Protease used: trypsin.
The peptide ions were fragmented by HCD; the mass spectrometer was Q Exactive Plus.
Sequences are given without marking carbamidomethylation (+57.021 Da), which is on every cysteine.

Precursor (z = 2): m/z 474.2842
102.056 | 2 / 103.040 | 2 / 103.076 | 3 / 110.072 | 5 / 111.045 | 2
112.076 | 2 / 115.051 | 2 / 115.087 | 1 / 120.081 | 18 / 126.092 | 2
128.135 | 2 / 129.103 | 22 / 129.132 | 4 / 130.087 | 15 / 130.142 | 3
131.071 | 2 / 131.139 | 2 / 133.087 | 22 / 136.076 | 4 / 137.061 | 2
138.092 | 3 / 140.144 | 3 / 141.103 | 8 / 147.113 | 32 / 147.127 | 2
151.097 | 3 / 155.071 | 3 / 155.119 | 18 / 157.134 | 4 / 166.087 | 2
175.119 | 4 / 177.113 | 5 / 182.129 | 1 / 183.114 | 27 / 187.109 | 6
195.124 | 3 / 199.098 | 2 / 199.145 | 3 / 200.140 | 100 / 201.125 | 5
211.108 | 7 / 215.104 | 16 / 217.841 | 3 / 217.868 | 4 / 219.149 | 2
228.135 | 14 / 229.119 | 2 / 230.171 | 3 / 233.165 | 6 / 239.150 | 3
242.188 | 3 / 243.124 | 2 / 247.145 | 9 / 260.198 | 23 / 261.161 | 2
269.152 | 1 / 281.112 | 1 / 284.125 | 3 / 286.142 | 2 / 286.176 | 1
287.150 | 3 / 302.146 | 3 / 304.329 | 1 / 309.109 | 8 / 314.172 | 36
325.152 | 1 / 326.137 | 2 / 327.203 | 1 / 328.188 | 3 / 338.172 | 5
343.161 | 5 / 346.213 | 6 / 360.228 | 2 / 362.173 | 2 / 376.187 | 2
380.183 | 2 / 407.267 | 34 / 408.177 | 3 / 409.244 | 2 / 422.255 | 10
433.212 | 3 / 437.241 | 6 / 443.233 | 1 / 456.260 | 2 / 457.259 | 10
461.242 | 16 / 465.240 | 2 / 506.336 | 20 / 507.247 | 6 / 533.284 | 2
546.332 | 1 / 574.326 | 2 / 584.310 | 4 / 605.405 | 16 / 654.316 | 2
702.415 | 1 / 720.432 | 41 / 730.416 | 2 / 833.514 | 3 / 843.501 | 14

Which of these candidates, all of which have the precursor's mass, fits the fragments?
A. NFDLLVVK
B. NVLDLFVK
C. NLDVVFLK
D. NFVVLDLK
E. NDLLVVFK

Candidate C: NLDVVFLK. Looking at matched b and y ions, we get 2 for A, 4 for B, 9 for C, 3 for D and 5 for E.

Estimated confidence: 99%
What each peak is: y1+ (147.113), y2+ (260.198), y3+ (407.267), y4+ (506.336), y5+ (605.405), y6+ (720.432), y7+ (833.514), b2+ (228.135), b3+ (343.161), y1-H2O+ (129.103), y1-NH3+ (130.087), y2-H2O+ (242.188), y6-H2O+ (702.415), b2-NH3+ (211.108), b3-H2O+ (325.152), b3-NH3+ (326.137), a2+ (200.140), int(DV-CO) (187.109), int(VV) (199.145), int(LD-CO) (201.125), int(DV) (215.104), int(VF-CO) (219.149), int(LD) (229.119), int(FL-CO) (233.165), int(VF) (247.145), int(FL) (261.161), int(DVV) (314.172), int(LDV) (328.188), int(VVF) (346.213), int(VFL) (360.228), int(DVVF) (461.242), imm. F (120.081)